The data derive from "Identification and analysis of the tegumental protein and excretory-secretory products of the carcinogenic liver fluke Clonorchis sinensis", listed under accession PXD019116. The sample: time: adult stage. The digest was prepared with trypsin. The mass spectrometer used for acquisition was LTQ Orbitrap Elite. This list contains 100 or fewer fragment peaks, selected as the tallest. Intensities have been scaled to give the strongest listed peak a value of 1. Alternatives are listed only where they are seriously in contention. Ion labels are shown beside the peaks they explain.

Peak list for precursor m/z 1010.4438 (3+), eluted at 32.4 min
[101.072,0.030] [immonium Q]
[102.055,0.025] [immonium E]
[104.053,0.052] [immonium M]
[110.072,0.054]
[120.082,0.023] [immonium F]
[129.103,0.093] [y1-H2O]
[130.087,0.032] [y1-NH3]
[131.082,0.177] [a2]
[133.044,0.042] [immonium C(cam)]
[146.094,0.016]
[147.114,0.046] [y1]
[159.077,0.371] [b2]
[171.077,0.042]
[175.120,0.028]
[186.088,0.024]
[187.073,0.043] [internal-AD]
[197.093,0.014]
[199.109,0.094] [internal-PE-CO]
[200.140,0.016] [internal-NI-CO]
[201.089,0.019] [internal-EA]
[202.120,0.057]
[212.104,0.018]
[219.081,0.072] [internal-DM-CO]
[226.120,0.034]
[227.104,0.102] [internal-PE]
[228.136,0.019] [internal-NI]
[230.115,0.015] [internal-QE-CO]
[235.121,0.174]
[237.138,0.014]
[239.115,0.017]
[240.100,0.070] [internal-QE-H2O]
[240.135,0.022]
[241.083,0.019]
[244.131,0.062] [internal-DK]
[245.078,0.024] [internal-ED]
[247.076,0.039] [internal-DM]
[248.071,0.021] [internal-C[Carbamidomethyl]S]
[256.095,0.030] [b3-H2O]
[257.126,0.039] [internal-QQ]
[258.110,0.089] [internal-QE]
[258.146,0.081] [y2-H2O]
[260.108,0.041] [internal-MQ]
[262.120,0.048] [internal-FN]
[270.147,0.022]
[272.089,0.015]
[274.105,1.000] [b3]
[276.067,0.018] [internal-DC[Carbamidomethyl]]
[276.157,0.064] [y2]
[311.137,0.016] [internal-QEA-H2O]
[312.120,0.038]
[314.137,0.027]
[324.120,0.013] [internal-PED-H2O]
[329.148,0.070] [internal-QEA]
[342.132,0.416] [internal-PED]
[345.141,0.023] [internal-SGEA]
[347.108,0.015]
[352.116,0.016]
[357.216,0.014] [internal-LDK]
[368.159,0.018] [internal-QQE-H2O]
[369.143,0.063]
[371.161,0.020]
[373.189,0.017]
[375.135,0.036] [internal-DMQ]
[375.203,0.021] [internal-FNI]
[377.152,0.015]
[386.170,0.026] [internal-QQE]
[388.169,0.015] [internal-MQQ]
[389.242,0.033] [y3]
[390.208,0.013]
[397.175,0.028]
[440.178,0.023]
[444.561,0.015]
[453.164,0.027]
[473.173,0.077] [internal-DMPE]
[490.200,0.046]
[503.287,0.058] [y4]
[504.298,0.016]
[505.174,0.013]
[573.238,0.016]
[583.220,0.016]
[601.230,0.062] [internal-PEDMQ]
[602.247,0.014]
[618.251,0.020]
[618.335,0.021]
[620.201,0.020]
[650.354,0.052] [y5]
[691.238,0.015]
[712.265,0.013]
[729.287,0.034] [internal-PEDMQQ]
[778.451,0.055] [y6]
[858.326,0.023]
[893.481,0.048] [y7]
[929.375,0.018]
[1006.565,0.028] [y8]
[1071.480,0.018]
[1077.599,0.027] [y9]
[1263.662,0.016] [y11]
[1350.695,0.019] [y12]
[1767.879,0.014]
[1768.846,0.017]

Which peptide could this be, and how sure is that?
* SADMPEDMQQEAADC[Carbamidomethyl]SGEALDKFNIEK 99%

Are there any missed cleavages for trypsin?
Cleavage was missed after K22, for a total of 1.